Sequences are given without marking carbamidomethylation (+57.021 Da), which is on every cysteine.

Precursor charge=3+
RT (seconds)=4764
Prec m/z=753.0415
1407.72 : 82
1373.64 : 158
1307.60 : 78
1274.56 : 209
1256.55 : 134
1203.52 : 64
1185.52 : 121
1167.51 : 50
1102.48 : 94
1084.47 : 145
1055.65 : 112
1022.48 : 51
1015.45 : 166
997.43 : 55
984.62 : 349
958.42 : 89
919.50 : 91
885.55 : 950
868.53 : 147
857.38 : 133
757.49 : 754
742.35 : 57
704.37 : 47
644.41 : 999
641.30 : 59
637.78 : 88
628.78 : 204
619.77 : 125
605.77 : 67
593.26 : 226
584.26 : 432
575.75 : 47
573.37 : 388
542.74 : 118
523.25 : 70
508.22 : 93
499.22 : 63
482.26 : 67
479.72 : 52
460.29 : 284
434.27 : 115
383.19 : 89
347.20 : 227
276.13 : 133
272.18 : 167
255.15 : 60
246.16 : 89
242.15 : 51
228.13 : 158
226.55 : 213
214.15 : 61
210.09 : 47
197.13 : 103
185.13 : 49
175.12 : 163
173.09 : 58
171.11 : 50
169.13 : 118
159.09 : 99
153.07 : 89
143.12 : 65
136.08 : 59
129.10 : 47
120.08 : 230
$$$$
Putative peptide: WINWYSPYVEPVREGYAK, probability 0.60
What each peak is: y1-H2O = 129.10; immonium Y = 136.08; immonium W = 159.09; a2 = 272.18; y12^2 = 704.37; y8 = 919.50; y12 = 1407.72

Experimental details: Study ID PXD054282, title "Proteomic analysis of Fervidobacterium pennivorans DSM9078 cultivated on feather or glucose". Species sampled: Fervidobacterium pennivorans DSM 9078. Conditions of this sample: strain: DSM 9078; genome: CP003260. Digestion enzyme: trypsin. Instrument for these spectra: Orbitrap Exploris 480.